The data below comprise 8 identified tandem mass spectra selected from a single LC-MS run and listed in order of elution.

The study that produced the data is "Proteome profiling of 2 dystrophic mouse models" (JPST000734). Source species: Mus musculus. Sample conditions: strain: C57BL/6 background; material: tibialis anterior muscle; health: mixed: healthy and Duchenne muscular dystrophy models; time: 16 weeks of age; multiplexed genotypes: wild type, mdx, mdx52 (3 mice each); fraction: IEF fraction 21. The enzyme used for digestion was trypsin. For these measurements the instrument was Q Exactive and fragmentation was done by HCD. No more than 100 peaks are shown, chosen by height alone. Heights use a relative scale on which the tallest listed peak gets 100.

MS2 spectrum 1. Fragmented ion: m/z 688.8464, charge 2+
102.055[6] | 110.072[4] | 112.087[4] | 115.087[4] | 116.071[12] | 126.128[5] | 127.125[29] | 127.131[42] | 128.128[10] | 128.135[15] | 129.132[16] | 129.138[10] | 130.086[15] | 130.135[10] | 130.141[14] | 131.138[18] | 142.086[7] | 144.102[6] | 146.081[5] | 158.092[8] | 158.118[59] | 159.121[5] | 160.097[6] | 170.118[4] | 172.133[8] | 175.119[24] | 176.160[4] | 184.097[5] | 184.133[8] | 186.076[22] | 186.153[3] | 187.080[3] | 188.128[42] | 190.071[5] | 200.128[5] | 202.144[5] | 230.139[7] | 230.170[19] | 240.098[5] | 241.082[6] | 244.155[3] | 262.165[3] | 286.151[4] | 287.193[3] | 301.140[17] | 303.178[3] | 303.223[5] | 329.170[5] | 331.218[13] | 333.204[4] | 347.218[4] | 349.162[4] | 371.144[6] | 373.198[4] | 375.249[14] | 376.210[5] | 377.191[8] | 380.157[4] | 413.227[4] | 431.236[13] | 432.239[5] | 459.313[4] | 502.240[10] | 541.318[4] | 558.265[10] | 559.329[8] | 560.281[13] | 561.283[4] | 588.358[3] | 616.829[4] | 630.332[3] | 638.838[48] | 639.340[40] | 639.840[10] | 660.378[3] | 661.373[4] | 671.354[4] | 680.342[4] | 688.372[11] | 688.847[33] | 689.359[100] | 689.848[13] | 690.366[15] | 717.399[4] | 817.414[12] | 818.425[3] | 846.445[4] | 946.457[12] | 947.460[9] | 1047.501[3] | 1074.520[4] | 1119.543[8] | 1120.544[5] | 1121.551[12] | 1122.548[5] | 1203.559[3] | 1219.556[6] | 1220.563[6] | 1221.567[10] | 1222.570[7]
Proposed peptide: [+229.1629]-TK[+100.0160]EEEQQR (prob. 90%)
PTMs: a TMT 6/10/11-plex tag on the N-terminus and succinylation on K2 | Molecular formula: C53[13C]4H94N15[15N]O23 | Precursor error: +0.0 ppm | Bond coverage: 6 of 7
Fragment matches: y1 (175.119), y2 (303.178), y3 (431.236), y4 (560.281), b1 (331.218), b2 (559.329), b4 (817.414), b5 (946.457), b6 (1074.520), y1-NH3 (158.092), y2-NH3 (286.151), y3-H2O (413.227), b2-H2O (541.318), a1 (303.223), a3 (660.378), precursor^2+ (688.847), immonium E (102.055), immonium R-NH3 (112.087), intact tag (230.170), reporter (126.128), reporter (127.125), reporter (127.131), reporter (128.128), reporter (128.135), reporter (129.132), reporter (129.138), reporter (130.135), reporter (130.141), reporter (131.138), y3 M+1 (432.239), y4 M+1 (561.283), b5 M+1 (947.460)

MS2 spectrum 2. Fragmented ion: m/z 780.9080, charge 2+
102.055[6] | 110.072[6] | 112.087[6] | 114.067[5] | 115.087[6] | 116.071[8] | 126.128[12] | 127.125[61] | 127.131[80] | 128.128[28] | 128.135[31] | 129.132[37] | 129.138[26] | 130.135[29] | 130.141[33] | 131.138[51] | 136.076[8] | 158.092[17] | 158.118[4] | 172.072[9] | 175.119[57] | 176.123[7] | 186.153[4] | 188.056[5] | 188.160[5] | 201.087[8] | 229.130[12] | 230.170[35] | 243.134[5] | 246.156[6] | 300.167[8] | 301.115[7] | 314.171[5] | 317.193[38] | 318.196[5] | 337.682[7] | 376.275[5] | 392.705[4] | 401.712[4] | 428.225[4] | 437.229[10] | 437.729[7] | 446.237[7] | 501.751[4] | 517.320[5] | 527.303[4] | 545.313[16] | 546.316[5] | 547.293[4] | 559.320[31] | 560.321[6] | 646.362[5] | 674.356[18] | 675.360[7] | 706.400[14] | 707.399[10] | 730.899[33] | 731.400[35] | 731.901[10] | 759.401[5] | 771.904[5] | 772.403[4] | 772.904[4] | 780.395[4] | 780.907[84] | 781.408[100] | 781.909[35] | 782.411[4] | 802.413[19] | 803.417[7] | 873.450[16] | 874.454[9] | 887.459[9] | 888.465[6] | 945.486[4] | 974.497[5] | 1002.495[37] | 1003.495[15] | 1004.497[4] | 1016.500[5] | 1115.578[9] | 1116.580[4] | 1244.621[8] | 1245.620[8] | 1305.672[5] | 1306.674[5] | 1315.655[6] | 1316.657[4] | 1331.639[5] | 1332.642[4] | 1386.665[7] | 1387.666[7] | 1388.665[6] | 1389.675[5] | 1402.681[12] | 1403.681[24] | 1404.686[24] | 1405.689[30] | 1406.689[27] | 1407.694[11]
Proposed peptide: [+229.1629]-SK[+100.0160]EQAELEAAR (prob. 90%)
PTMs: a TMT 6/10/11-plex tag on the N-terminus and succinylation on K2 | Molecular formula: C62[13C]4H110N17[15N]O25 | Precursor error: +1.3 ppm | Bond coverage: 9 of 10
Fragment matches: y1 (175.119), y2 (246.156), y3 (317.193), y4 (446.237), y5 (559.320), y7 (759.401), y8 (887.459), y9 (1016.500), b2 (545.313), b3 (674.356), b4 (802.413), b5 (873.450), b5^2+ (437.229), b6 (1002.495), b6^2+ (501.751), b7 (1115.578), b8 (1244.621), b9 (1315.655), y1-NH3 (158.092), y2-NH3 (229.130), y3-NH3 (300.167), y4-H2O (428.225), b2-H2O (527.303), a2 (517.320), a3 (646.362), a6 (974.497), precursor-H2O^2+ (771.904), precursor^2+ (780.907), internal AE (201.087), internal EL (243.134), internal AEL (314.171), immonium E (102.055), immonium R-NH3 (112.087), intact tag (230.170), reporter (126.128), reporter (127.125), reporter (127.131), reporter (128.128), reporter (128.135), reporter (129.132), reporter (129.138), reporter (130.135), reporter (130.141), reporter (131.138), y1 M+1 (176.123), y3 M+1 (318.196), b5^2+ M+1 (437.729), b2 M+1 (546.316), y5 M+1 (560.321), b3 M+1 (675.360), precursor-H2O^2+ M+1 (772.403), precursor-H2O^2+ M+2 (772.904), precursor^2+ M+1 (781.408), precursor^2+ M+2 (781.909), precursor^2+ M+3 (782.411), b4 M+1 (803.417), b5 M+1 (874.454), y8 M+1 (888.465), b6 M+1 (1003.495), b6 M+2 (1004.497), b7 M+1 (1116.580), b8 M+1 (1245.620), b9 M+1 (1316.657)

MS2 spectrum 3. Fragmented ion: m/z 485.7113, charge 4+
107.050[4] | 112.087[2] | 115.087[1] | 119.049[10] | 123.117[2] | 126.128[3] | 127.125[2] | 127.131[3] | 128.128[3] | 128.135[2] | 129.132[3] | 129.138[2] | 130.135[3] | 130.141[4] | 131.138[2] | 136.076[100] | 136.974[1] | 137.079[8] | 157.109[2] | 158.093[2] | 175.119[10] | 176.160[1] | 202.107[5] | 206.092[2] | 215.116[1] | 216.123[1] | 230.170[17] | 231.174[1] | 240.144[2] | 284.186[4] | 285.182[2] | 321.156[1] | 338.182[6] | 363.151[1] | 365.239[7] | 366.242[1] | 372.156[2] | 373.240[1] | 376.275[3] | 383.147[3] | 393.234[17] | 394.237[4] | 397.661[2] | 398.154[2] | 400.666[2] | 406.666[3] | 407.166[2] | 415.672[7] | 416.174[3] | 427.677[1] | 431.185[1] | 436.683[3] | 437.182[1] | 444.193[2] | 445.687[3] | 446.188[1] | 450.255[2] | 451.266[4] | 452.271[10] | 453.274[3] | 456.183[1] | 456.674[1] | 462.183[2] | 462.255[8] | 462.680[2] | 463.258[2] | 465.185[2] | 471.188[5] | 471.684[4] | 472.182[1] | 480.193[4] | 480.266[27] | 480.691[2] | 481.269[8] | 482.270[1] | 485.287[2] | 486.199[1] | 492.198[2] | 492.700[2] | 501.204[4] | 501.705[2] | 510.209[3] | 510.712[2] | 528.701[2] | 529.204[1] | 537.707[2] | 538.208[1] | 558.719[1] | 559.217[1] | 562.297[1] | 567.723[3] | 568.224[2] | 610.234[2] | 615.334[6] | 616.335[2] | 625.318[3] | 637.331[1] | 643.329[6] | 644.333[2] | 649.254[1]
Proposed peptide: [+229.1629]-YSYYDESQGEIYR with a calcium ion in place of two protons (+37.947 Da) (unlocalised) (prob. 90%)
Fragment matches: y1 (175.119), y2 (338.182), y3 (451.266), y5 (637.331), y8^2+ (510.209), y9^2+ (567.723), y10^2+ (649.254), b1 (393.234), b2 (480.266), b3 (643.329), y1-H2O (157.109), y1-NH3 (158.093), y2-NH3 (321.156), y4-H2O (562.297), y8-H2O^2+ (501.204), y9-H2O^2+ (558.719), b2-H2O (462.255), b3-H2O (625.318), a1 (365.239), a2 (452.271), a3 (615.334), immonium R-NH3 (112.087), immonium Y (136.076), intact tag (230.170), reporter (126.128), reporter (127.125), reporter (127.131), reporter (128.128), reporter (128.135), reporter (129.132), reporter (129.138), reporter (130.135), reporter (130.141), reporter (131.138), immonium Y M+1 (137.079), intact tag M+1 (231.174), a1 M+1 (366.242), b1 M+1 (394.237), a2 M+1 (453.274), b2-H2O M+1 (463.258), b2 M+1 (481.269), b2 M+2 (482.270), y8-H2O^2+ M+1 (501.705), y8^2+ M+1 (510.712), y9-H2O^2+ M+1 (559.217), y9^2+ M+1 (568.224), a3 M+1 (616.335), b3 M+1 (644.333)

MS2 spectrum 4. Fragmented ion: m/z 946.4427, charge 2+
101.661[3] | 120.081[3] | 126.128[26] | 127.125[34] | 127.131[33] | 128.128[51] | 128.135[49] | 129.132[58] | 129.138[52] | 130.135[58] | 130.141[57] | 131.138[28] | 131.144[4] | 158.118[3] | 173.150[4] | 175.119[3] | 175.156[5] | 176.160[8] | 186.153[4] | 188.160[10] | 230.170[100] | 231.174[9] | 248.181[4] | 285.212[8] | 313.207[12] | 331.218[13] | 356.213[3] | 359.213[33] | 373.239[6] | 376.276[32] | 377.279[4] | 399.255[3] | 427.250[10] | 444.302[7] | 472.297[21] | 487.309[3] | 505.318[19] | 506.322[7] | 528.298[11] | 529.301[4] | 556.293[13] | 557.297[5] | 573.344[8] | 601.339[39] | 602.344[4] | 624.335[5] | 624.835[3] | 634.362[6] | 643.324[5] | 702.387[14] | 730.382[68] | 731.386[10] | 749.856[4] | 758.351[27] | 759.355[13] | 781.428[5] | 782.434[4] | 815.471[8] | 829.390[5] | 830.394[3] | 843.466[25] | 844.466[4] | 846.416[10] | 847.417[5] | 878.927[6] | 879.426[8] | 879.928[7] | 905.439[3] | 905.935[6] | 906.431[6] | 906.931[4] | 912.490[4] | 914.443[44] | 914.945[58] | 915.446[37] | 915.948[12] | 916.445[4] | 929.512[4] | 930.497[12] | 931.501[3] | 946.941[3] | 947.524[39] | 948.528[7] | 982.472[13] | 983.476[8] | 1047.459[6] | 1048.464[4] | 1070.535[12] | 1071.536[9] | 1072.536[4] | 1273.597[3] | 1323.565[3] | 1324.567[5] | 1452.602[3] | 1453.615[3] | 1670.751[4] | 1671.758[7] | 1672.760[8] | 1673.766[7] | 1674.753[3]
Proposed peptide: [+229.1629]-M[+15.9949]NESDAW[+31.9898]FEEK[+229.1629] (prob. 90%)
PTMs: a TMT 6/10/11-plex tag on the N-terminus, oxidation on M1, dioxidation on W7 and a TMT 6/10/11-plex tag on K11 | Molecular formula: C76[13C]8H124N16[15N]2O29S | Precursor error: -0.2 ppm | Bond coverage: 5 of 10
Fragment matches: y1 (376.276), y2 (505.318), y3 (634.362), y4 (781.428), y6 (1070.535), y2-H2O (487.309), y5-NH3 (982.472), b2-CH4SO (427.250), b3-CH4SO (556.293), b4-CH4SO (643.324), b5-CH4SO (758.351), b6-CH4SO (829.390), b7-CH4SO (1047.459), b9-CH4SO (1323.565), b10-CH4SO (1452.602), precursor-CH4SO^2+ (914.443), immonium F (120.081), intact tag (230.170), reporter (126.128), reporter (127.125), reporter (127.131), reporter (128.128), reporter (128.135), reporter (129.132), reporter (129.138), reporter (130.135), reporter (130.141), reporter (131.138), reporter (131.144), intact tag M+1 (231.174), y1 M+1 (377.279), y2 M+1 (506.322), b3-CH4SO M+1 (557.297), b5-CH4SO M+1 (759.355), y4 M+1 (782.434), b6-CH4SO M+1 (830.394), precursor-CH4SO^2+ M+1 (914.945), precursor-CH4SO^2+ M+2 (915.446), precursor-CH4SO^2+ M+3 (915.948), y5-NH3 M+1 (983.476), b7-CH4SO M+1 (1048.464), y6 M+1 (1071.536), y6 M+2 (1072.536), b9-CH4SO M+1 (1324.567), b10-CH4SO M+1 (1453.615)

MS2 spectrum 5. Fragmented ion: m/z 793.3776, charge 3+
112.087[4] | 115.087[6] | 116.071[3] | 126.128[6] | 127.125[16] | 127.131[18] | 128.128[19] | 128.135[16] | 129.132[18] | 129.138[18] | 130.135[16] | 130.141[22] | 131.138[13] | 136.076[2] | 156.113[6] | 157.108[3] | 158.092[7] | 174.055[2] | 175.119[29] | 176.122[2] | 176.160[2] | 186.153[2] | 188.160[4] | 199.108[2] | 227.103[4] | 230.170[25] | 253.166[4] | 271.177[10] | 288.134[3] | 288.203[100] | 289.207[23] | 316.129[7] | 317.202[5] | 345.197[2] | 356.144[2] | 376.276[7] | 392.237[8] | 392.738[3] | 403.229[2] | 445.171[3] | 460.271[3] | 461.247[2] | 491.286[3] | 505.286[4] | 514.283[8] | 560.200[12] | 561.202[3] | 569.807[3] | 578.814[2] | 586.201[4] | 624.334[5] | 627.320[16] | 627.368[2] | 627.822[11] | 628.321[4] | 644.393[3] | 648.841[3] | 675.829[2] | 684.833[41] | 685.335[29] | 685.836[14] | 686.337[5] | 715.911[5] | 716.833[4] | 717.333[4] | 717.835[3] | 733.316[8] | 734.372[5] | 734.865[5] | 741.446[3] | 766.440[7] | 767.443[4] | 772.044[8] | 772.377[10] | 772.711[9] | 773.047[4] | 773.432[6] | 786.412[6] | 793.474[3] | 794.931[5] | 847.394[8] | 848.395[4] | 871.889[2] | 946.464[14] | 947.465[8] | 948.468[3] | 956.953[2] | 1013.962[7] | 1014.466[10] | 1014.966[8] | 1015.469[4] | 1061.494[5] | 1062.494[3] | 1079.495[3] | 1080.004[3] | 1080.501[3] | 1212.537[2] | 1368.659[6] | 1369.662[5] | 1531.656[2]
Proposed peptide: [+229.1629]-SM[+15.9949]NLRPEEDDVPW[+31.9898]EDLR (prob. 85%)
PTMs: a TMT 6/10/11-plex tag on the N-terminus, oxidation on M2 and dioxidation on W13 | Molecular formula: C97[13C]4H157N26[15N]O37S | Precursor error: +2.1 ppm | Bond coverage: 8 of 16
Fragment matches: y1 (175.119), y2 (288.203), y3 (403.229), y6 (847.394), y7 (946.464), y8 (1061.494), y12 (1531.656), b1 (317.202), b10^2+ (716.833), y1-H2O (157.108), y1-NH3 (158.092), y2-NH3 (271.177), y5-NH3 (733.316), b3-CH4SO (514.283), b4-CH4SO (627.368), b10-CH4SO (1368.659), precursor-CH4SO^3+ (772.044), internal PEE (356.144), internal PW[+31.9898]E (445.171), internal PW[+31.9898]ED (560.200), internal PEEDD (586.201), immonium R-NH3 (112.087), intact tag (230.170), reporter (126.128), reporter (127.125), reporter (127.131), reporter (128.128), reporter (128.135), reporter (129.132), reporter (129.138), reporter (130.135), reporter (130.141), reporter (131.138), y1 M+1 (176.122), y2 M+1 (289.207), internal PW[+31.9898]ED M+1 (561.202), b10^2+ M+1 (717.333), b10^2+ M+2 (717.835), precursor-CH4SO^3+ M+1 (772.377), precursor-CH4SO^3+ M+2 (772.711), precursor-CH4SO^3+ M+3 (773.047), y6 M+1 (848.395), y7 M+1 (947.465), y7 M+2 (948.468), y8 M+1 (1062.494), b10-CH4SO M+1 (1369.662)

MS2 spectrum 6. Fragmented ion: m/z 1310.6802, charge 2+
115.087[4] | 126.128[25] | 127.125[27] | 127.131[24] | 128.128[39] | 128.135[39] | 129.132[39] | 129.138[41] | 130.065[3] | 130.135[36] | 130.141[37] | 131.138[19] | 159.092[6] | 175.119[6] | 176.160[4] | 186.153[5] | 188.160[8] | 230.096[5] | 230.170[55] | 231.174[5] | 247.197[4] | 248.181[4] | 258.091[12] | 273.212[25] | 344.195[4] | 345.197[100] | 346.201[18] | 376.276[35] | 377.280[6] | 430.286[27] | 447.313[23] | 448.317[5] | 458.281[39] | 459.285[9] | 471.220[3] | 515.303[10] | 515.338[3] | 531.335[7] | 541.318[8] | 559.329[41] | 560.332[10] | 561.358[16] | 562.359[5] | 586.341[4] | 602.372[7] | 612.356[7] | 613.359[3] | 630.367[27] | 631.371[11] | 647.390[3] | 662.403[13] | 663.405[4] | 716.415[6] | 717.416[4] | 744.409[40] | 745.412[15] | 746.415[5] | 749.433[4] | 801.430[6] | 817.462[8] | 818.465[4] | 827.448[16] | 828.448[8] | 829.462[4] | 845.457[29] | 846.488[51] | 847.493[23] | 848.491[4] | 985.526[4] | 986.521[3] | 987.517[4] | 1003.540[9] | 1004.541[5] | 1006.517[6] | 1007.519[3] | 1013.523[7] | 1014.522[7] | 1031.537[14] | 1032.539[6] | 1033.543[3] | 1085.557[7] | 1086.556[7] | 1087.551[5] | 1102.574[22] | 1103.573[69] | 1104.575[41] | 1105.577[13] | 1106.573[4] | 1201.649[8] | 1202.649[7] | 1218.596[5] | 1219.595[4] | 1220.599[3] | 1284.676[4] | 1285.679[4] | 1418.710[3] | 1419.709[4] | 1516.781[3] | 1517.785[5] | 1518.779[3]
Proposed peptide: [+229.1629]-DITANTWAVTVDPC[+57.0215]PSTNAK[+229.1629] with an M+1 precursor (prob. 99%)
PTMs: a TMT 6/10/11-plex tag on the N-terminus, carbamidomethylation on C14 and a TMT 6/10/11-plex tag on K20 | Molecular formula: C108[13C]8H185N27[15N]2O37S | Bond coverage: 18 of 19
Fragment matches: y1 (376.276), y2 (447.313), y3 (561.358), y4 (662.403), y5 (749.433), y6 (846.488), y7 (1006.517), y8 (1103.573), y9 (1218.596), y11 (1418.710), y12 (1517.785), b1 (345.197), b2 (458.281), b3 (559.329), b4 (630.367), b5 (744.409), b6 (845.457), b7 (1031.537), b8 (1102.574), b9 (1201.649), b12 (1516.781), y6-NH3 (829.462), b3-H2O (541.318), b4-H2O (612.356), b6-H2O (827.448), b7-H2O (1013.523), b10-H2O (1284.676), a2 (430.286), a3 (531.335), a4 (602.372), a5 (716.415), a6 (817.462), a7 (1003.540), internal PC[+57.0215]-CO (230.096), internal PC[+57.0215] (258.091), internal PSTNA (471.220), immonium W (159.092), intact tag (230.170), reporter (126.128), reporter (127.125), reporter (127.131), reporter (128.128), reporter (128.135), reporter (129.132), reporter (129.138), reporter (130.135), reporter (130.141), reporter (131.138), intact tag M+1 (231.174), b1 M+1 (346.201), y1 M+1 (377.280), y2 M+1 (448.317), b2 M+1 (459.285), b3 M+1 (560.332), y3 M+1 (562.359), b4-H2O M+1 (613.359), b4 M+1 (631.371), y4 M+1 (663.405), a5 M+1 (717.416), b5 M+1 (745.412), b5 M+2 (746.415), a6 M+1 (818.465), b6-H2O M+1 (828.448), y6 M+1 (847.493), y6 M+2 (848.491), a7 M+1 (1004.541), y7 M+1 (1007.519), b7-H2O M+1 (1014.522), b7 M+1 (1032.539), b7 M+2 (1033.543), y8 M+1 (1104.575), y8 M+2 (1105.577), y8 M+3 (1106.573), b9 M+1 (1202.649), y9 M+1 (1219.595), y9 M+2 (1220.599), b10-H2O M+1 (1285.679), y11 M+1 (1419.709), y12 M+1 (1518.779)

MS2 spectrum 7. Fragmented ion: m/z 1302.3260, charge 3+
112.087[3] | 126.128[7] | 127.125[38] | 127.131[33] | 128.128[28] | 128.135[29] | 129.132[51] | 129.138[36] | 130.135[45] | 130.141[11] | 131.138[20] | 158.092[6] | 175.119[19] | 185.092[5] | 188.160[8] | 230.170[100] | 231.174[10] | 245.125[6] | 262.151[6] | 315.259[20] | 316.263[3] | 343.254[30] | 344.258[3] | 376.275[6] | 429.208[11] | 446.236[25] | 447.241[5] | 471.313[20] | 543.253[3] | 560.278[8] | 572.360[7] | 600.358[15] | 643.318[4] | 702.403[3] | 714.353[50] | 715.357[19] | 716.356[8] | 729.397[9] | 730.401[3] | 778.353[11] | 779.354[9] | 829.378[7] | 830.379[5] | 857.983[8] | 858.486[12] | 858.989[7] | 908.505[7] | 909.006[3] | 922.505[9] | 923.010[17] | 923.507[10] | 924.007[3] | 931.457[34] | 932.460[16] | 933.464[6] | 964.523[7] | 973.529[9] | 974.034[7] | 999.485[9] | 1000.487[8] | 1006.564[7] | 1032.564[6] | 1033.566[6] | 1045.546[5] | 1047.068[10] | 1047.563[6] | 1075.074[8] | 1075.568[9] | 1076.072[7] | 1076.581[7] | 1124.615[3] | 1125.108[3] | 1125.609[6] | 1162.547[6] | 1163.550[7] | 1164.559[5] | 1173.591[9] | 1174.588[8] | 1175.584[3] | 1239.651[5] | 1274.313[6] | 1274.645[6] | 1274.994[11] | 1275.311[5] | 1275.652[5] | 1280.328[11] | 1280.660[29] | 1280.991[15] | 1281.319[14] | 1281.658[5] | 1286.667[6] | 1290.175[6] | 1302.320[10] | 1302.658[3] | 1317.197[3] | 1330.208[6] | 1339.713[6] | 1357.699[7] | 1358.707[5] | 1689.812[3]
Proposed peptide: [+229.1629]-LQEESDLELAK[+229.1629]ETFGVNNTVYGIDAM[+15.9949]NPSSR with an M+3 precursor (prob. 90%); or [+229.1629]-LQEESDLELAK[+229.1629]ETFGVN[+0.9840]NTVYGIDAM[+15.9949]NPSSR with an M+2 precursor (prob. 5%)
A deamidated peptide is hard to tell from a heavier isotope of the unmodified one.
PTMs: a TMT 6/10/11-plex tag on the N-terminus, a TMT 6/10/11-plex tag on K11 and oxidation on M26 | Molecular formula: C162[13C]8H271N41[15N]2O59S | Bond coverage: 17 of 30
Fragment matches, assuming the first: y1 (175.119), y2 (262.151), y4 (446.236), y5 (560.278), y7 (778.353), b1 (343.254), b2 (471.313), b3 (600.358), b4 (729.397), b6 (931.457), b8 (1173.591), b9 (1286.667), b10 (1357.699), b11^2+ (857.983), b12^2+ (922.505), b15^2+ (1075.074), b16^2+ (1124.615), y1-NH3 (158.092), y2-NH3 (245.125), y4-NH3 (429.208), y5-NH3 (543.253), y6-CH4SO (643.318), y7-CH4SO (714.353), y8-CH4SO (829.378), y10-CH4SO (999.485), y11-CH4SO (1162.547), y16-CH4SO (1689.812), b13-NH3^2+ (964.523), b19-NH3^2+ (1280.660), b20-NH3^2+ (1330.208), a1 (315.259), a3 (572.360), internal PS (185.092), immonium R-NH3 (112.087), intact tag (230.170), reporter (126.128), reporter (127.125), reporter (127.131), reporter (128.128), reporter (128.135), reporter (129.132), reporter (129.138), reporter (130.135), reporter (130.141), reporter (131.138), intact tag M+1 (231.174), a1 M+1 (316.263), b1 M+1 (344.258), y4 M+1 (447.241), y7-CH4SO M+1 (715.357), y7-CH4SO M+2 (716.356), b4 M+1 (730.401), y7 M+1 (779.354), y8-CH4SO M+1 (830.379), b11^2+ M+1 (858.486), b11^2+ M+2 (858.989), b12^2+ M+1 (923.010), b12^2+ M+2 (923.507), b12^2+ M+3 (924.007), b6 M+1 (932.460), b6 M+2 (933.464), y10-CH4SO M+1 (1000.487), b15^2+ M+1 (1075.568), b15^2+ M+2 (1076.072), b15^2+ M+3 (1076.581), b16^2+ M+1 (1125.108), b16^2+ M+2 (1125.609), y11-CH4SO M+1 (1163.550), y11-CH4SO M+2 (1164.559), b8 M+1 (1174.588), b8 M+2 (1175.584), b10 M+1 (1358.707)

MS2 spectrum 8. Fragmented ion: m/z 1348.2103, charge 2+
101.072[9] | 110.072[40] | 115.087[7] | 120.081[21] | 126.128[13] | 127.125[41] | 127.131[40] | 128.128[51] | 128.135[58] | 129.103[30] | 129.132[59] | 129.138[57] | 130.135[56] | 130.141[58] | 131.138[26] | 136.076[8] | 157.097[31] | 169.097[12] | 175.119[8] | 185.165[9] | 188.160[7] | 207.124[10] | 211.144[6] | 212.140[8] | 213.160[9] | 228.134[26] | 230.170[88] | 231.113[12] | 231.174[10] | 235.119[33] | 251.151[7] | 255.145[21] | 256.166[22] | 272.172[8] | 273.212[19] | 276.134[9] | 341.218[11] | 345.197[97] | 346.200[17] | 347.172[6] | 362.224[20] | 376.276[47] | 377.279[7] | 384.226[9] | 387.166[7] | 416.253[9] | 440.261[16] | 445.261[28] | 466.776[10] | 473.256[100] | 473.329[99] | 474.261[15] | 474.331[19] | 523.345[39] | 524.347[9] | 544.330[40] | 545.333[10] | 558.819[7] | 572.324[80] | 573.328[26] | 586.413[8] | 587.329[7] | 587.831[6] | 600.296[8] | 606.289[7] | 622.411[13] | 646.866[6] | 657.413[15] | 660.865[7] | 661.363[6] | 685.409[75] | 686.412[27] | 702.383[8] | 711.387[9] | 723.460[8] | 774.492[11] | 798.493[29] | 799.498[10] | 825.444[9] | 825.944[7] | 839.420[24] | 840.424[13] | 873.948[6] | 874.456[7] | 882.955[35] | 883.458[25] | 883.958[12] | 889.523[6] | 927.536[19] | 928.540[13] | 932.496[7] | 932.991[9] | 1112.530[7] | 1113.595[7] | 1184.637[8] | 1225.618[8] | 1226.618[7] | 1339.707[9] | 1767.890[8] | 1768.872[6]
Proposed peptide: [+229.1629]-DQVLLEGEAATLLC[+57.0215]LPAAC[+57.0215]PAPR with an M+1 precursor (prob. 99%)
PTMs: a TMT 6/10/11-plex tag on the N-terminus, carbamidomethylation on C14 and carbamidomethylation on C19 | Molecular formula: C114[13C]4H197N30[15N]O36S2 | Bond coverage: 15 of 22
Fragment matches: y1 (175.119), y2 (272.172), y4 (440.261), y5 (600.296), y8 (839.420), y10 (1112.530), y11 (1225.618), y17 (1767.890), b1 (345.197), b2 (473.256), b3 (572.324), b4 (685.409), b5 (798.493), b6 (927.536), b8 (1113.595), b9 (1184.637), y2-NH3 (255.145), b11-NH3 (1339.707), a2 (445.261), a3 (544.330), a4 (657.413), internal PA (169.097), internal VL-CO (185.165), internal LP (211.144), internal VL (213.160), internal QV (228.134), internal QVL (341.218), immonium Q (101.072), intact tag (230.170), reporter (126.128), reporter (127.125), reporter (127.131), reporter (128.128), reporter (128.135), reporter (129.132), reporter (129.138), reporter (130.135), reporter (130.141), reporter (131.138), intact tag M+1 (231.174), b1 M+1 (346.200), b2 M+1 (474.261), a3 M+1 (545.333), b3 M+1 (573.328), b4 M+1 (686.412), b5 M+1 (799.498), y8 M+1 (840.424), b6 M+1 (928.540), y11 M+1 (1226.618)